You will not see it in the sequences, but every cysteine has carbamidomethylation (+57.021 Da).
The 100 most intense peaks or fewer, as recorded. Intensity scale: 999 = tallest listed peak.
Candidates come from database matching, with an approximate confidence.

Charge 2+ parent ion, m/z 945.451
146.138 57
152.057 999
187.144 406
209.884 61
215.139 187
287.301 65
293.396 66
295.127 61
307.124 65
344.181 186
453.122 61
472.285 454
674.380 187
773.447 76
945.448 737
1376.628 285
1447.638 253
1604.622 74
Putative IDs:
- TIEVADDEDEVTTPSRL - fairly high
Theoretical neutral mass: 1888.8902 Da; Matched intensity: 65%; Cleavages seen: 7 of 16; Source protein: Uncharacterized protein (CELE_T09B4.5, O02155); Protein positions: 131-147; Neutral mass: 1888.887 Da; Specificity: one end was not made by the enzyme
Explained peaks:
* 187.144 = a2
* 215.139 = b2
* 344.181 = b3
* 472.285 = y4
* 674.380 = y6
* 773.447 = y7
* 945.448 = precursor^2
* 1376.628 = y12
* 1447.638 = y13

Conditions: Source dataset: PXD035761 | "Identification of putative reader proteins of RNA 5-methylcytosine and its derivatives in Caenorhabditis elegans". The sample originates from Caenorhabditis elegans. Conditions of this sample: material: whole worm lysate, RNA bait pulldown; time: gravid adult; medium: NGM plates with E. coli HB101. The digesting enzyme was trypsin. Measured on Q Exactive. Peaks come from MaxQuant's processed lists, in which most multiply charged fragments are given as 1+.